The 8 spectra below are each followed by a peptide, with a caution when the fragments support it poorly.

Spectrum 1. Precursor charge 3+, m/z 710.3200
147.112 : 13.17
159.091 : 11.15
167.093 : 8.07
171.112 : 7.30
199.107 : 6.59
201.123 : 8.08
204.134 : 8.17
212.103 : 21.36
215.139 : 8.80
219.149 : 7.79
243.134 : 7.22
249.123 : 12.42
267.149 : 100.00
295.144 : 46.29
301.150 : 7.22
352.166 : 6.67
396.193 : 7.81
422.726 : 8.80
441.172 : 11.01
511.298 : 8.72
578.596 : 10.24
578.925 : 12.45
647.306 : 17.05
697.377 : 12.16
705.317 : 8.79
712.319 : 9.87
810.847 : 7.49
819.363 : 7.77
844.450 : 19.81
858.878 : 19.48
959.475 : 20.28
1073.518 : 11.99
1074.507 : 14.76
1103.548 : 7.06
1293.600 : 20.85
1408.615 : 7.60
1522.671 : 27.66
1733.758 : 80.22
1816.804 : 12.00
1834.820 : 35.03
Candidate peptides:
1. FFTPNNDGYNDFWHIKN: 0.99
Peak labels: [(159.091, "W immonium"), (171.112, "int(TP-CO)"), (199.107, "int(TP)"), (212.103, "int(PN)"), (249.123, "int(FT)"), (267.149, "a2"), (295.144, "b2"), (396.193, "b3"), (422.726, "y6(2+)"), (441.172, "int(PNND)"), (511.298, "y4"), (578.596, "y14(3+)"), (578.925, "y14(3+) M+1"), (647.306, "y10(2+)"), (697.377, "y5"), (844.450, "y6"), (858.878, "y14-NH3(2+)"), (959.475, "y7"), (1073.518, "y8"), (1293.600, "y10"), (1408.615, "y11"), (1522.671, "y12"), (1733.758, "y14"), (1816.804, "y15-H2O"), (1834.820, "y15")]

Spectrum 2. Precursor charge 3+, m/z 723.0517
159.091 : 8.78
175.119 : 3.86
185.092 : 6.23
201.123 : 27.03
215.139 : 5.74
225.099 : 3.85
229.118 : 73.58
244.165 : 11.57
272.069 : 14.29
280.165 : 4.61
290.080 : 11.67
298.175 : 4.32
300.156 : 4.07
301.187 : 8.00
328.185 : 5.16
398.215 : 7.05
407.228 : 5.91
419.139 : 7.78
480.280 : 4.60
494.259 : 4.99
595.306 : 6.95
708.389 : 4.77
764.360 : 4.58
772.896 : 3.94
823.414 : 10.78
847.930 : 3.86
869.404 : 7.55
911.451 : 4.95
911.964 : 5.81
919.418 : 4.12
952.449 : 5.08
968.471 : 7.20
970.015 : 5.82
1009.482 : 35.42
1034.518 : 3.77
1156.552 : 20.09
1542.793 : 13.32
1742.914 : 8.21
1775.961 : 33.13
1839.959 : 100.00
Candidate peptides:
1. VEVPSITVVM[Oxidation]KVELNDHNK: 0.90
Peak labels: [(185.092, "int(PS)"), (201.123, "a2"), (215.139, "int(IT)"), (229.118, "b2"), (280.165, "int(PSI-H2O)"), (298.175, "int(PSI)"), (328.185, "b3"), (398.215, "y3"), (407.228, "b4-H2O"), (494.259, "b5-H2O"), (708.389, "b7-H2O"), (869.404, "y7"), (911.964, "y16-NH3(2+)"), (968.471, "y8"), (970.015, "y17(2+)"), (1542.793, "y13"), (1742.914, "y15"), (1775.961, "y16-CH4SO"), (1839.959, "y16")]

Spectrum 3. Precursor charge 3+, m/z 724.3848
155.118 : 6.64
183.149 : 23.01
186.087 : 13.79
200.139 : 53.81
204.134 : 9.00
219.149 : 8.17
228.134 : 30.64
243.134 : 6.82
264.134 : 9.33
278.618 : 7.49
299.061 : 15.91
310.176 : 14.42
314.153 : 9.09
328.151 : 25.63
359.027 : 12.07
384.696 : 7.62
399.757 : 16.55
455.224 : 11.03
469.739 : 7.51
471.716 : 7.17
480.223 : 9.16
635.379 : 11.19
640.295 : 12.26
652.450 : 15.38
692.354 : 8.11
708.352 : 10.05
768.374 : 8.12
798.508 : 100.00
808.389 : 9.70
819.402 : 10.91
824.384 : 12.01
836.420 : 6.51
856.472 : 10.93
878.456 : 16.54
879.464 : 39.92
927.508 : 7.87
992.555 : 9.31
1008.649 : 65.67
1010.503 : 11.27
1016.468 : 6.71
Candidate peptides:
1. [Carbamidomethyl]-AVSGTVSDNAGM[Oxidation]PLPGVSVLVK: 0.35
Peak labels: [(186.087, "int(NA)"), (200.139, "a2"), (228.134, "b2"), (399.757, "y8(2+)"), (455.224, "b5-H2O"), (798.508, "y8"), (1008.649, "y10"), (1016.468, "b11")]

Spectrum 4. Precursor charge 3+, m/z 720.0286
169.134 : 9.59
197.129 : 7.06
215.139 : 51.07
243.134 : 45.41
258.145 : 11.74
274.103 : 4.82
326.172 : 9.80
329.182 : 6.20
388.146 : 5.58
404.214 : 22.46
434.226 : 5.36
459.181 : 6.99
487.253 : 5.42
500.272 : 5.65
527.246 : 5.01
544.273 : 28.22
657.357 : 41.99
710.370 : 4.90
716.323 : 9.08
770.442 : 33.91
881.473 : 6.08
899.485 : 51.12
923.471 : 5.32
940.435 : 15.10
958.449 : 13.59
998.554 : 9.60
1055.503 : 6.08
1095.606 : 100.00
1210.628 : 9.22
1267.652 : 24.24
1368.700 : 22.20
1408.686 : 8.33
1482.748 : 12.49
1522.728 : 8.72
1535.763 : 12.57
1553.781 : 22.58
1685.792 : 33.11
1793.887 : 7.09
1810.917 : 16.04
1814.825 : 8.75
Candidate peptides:
1. IETGVANTGDPVE[Carbamidomethyl]IIGMGAEK: 0.25
2. IETGVANTGDPVEIIGM[Carbamidomethyl]GAEK: 0.10
Peak labels (top candidate): [(215.139, "a2"), (243.134, "b2"), (258.145, "y2-H2O"), (274.103, "int(TGD)"), (326.172, "b3-H2O"), (329.182, "y3-H2O"), (388.146, "int(NTGD)"), (404.214, "y4"), (500.272, "b5"), (940.435, "b10-H2O"), (958.449, "b10"), (1055.503, "b11"), (1793.887, "b18-H2O")]

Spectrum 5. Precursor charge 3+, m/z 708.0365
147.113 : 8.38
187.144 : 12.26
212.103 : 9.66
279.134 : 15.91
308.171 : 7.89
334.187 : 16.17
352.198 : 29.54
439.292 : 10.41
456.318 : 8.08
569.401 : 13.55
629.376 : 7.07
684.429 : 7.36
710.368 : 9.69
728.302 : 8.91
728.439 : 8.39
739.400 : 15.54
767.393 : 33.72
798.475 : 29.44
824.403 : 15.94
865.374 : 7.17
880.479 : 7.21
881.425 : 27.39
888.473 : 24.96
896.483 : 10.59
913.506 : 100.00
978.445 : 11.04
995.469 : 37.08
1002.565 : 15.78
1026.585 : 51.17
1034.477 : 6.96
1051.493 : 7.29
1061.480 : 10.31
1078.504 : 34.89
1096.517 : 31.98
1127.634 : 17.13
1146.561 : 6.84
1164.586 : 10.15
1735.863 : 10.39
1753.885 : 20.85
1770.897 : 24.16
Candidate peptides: not identified

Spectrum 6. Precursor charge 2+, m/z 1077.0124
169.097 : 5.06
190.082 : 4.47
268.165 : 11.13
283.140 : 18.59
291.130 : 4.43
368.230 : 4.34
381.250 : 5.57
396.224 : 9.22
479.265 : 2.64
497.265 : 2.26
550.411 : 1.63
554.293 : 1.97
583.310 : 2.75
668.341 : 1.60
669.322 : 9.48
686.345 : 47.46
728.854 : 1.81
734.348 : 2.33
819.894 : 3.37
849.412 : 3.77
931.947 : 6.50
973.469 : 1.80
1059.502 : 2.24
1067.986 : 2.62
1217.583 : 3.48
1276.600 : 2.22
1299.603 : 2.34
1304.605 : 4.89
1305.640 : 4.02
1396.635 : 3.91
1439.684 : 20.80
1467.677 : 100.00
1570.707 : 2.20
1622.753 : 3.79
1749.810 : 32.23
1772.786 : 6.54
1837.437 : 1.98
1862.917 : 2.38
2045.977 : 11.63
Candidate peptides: no peptide assigned

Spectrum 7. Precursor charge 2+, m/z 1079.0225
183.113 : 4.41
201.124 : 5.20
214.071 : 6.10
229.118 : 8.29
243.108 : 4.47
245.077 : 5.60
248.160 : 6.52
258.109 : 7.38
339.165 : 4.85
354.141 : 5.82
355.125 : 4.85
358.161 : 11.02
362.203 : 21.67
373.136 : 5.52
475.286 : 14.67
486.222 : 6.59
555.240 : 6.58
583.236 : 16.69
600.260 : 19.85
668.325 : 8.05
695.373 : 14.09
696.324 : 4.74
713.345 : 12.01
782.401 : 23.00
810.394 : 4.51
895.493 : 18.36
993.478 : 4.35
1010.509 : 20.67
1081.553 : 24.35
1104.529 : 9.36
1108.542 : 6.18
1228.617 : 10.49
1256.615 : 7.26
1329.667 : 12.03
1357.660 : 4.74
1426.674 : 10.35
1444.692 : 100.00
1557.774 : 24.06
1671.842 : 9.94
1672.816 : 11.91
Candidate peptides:
1. LDEQNIS[Formyl]TFADLSGYINTK: 0.80
2. LDEQNIST[Formyl]FADLSGYINTK: 0.05
Peak labels (top candidate): [(201.124, "a2"), (229.118, "b2"), (243.108, "int(QN)"), (245.077, "int(DE)"), (248.160, "y2"), (258.109, "int(EQ)"), (355.125, "int(DEQ-H2O)"), (358.161, "b3"), (362.203, "y3"), (373.136, "int(DEQ)"), (475.286, "y4"), (486.222, "b4"), (583.236, "b5-NH3"), (600.260, "b5"), (695.373, "y6"), (696.324, "b6-NH3"), (713.345, "b6"), (782.401, "y7"), (895.493, "y8"), (993.478, "y9-NH3"), (1010.509, "y9"), (1081.553, "y10"), (1228.617, "y11"), (1329.667, "y12"), (1426.674, "y13-H2O"), (1444.692, "y13"), (1557.774, "y14")]

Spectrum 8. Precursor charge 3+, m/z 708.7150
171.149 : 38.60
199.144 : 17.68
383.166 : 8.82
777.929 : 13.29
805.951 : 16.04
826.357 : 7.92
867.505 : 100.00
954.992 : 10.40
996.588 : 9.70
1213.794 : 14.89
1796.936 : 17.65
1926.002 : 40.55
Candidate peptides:
1. VVEDAGD[Carbamidomethyl]SSVLKPGQIISPR: 0.25
2. VVEDAGDSSVLK[Carbamidomethyl]PGQIISPR: 0.10
Peak labels (top candidate): [(171.149, "a2"), (199.144, "b2"), (805.951, "y15(2+)"), (867.505, "y8"), (954.992, "y18-NH3(2+)"), (1796.936, "y17"), (1926.002, "y18")]

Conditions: The sample was taken from Flavobacterium johnsoniae. Enzymatic digestion was performed using trypsin. These spectra were measured on Q Exactive Plus. The software merged each recognised isotope cluster into one peak at charge 1.